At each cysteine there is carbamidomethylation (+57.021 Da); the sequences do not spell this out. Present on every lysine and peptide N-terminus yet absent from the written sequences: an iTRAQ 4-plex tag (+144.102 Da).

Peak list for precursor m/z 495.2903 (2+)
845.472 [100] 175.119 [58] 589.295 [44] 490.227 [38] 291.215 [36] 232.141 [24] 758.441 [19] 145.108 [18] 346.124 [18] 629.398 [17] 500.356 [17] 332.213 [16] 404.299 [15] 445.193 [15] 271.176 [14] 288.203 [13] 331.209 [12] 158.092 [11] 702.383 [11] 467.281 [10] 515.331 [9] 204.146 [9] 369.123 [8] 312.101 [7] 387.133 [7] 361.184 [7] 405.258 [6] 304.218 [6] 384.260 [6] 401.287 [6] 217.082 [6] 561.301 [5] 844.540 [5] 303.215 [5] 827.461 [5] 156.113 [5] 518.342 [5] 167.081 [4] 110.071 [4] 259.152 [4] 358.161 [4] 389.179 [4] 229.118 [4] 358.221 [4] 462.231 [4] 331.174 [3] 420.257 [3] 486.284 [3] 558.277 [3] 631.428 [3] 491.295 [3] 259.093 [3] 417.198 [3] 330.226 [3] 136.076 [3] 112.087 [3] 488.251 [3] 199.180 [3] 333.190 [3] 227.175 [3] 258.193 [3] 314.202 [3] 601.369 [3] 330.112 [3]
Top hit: SEEVILR
Match probability: 70%
Other candidates: SEEVIIR (confidence 30%)
The I/L forms fit the peaks equally well.
Precursor neutral mass: 988.566 Da
Marked peaks (best match):
112.087 → immonium R-17
145.108 → whole tag
158.092 → y1-17
175.119 → y1
199.180 → IL-28 internal
204.146 → a1
227.175 → IL internal
229.118 → EV internal
232.141 → b1
259.093 → EE internal
271.176 → y2-17
288.203 → y2
333.190 → a2
358.161 → EEV internal
361.184 → b2
384.260 → y3-17
401.287 → y3
462.231 → a3
486.284 → parent-18(2+)
490.227 → b3
500.356 → y4
561.301 → a4
589.295 → b4
629.398 → y5
702.383 → b5
758.441 → y6

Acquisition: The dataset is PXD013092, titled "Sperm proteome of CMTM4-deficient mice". Biological source: Mus musculus. Recorded for this sample: material: sperm; itraq mix: Cmtm4 knockout and wild type. The digesting enzyme was trypsin. Mass spectrometer used: Q Exactive.